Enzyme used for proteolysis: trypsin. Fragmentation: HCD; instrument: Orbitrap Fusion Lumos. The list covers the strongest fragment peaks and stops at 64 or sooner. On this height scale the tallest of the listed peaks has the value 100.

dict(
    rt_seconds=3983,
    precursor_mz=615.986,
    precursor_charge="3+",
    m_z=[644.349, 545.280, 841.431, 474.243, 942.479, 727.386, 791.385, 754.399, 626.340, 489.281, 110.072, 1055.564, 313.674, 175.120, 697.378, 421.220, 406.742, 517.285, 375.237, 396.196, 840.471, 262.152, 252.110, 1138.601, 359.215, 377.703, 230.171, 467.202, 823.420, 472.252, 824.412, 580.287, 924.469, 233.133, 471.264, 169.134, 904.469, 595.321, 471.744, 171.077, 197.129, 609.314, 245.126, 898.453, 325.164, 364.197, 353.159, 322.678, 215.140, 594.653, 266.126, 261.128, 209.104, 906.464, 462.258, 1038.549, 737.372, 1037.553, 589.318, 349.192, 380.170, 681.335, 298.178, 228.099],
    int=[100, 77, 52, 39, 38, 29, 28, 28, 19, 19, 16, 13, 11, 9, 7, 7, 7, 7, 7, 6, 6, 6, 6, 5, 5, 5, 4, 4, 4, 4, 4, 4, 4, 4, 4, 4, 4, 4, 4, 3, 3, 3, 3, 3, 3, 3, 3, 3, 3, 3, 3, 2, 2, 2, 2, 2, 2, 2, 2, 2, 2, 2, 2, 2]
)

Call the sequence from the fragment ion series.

The 3+ precursor at m/z 615.986 corresponds to a neutral mass of 1844.936 Da.

y series, C-terminal residue first, counted from water plus a proton (19.018):
y1 175.120: +156.102 = R
y2 262.152: +87.032 = S
y3 375.237: +113.085 = L/I
y4 489.281: +114.044 = N
y5 626.340: +137.059 = H
y6 697.378: +71.038 = A
y7 754.399: +57.021 = G
y8 841.431: +87.032 = S
y9 942.479: +101.048 = T
y10 1055.564: +113.085 = L/I
From the final y ion to the full peptide (MH+): 790.38 = residues left unassigned

With a proton (1.007) as the starting point, the b ladder from the N-terminus reads:
b1 359.215: +358.208 = E with the terminal +229.16
b2 474.243: +115.028 = D
b3 545.280: +71.037 = A
b4 644.349: +99.069 = V
b5 791.385: +147.036 = M(+15.99)
b6 904.469: +113.084 = L/I

(tmt)-EDAVM(ox)LTSGAHNLSR, calculated mass 1844.925 Da, is the peptide that was matched. Telling L from I takes more than these masses.

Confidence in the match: confident
Explained peaks:
mz,ion
175.120,y1+
262.152,y2+
375.237,y3+
489.281,y4+
626.340,y5+
313.674,y5++
697.378,y6+
349.192,y6++
754.399,y7+
377.703,y7++
841.431,y8+
421.220,y8++
942.479,y9+
471.744,y9++
1055.564,y10+
359.215,b1+
474.243,b2+
545.280,b3+
644.349,b4+
791.385,b5+
904.469,b6+
245.126,y2-NH3+
472.252,y4-NH3+
609.314,y5-NH3+
737.372,y7-NH3+
823.420,y8-H2O+
824.412,y8-NH3+
924.469,y9-H2O+
1037.553,y10-H2O+
1138.601,y11-CH4SO+
727.386,b5-CH4SO+
840.471,b6-CH4SO+
517.285,a3+
594.653,prec-CH4SO+++
197.129,internal LT-H2O
209.104,internal AH
215.140,internal LT
233.133,internal M(ox)L-CO
252.110,internal HN
261.128,internal M(ox)L
266.126,internal GAH
353.159,internal SGAH
380.170,internal GAHN
110.072,imm(H)
230.171,whole tag
1038.549,y10-H2O+ iso1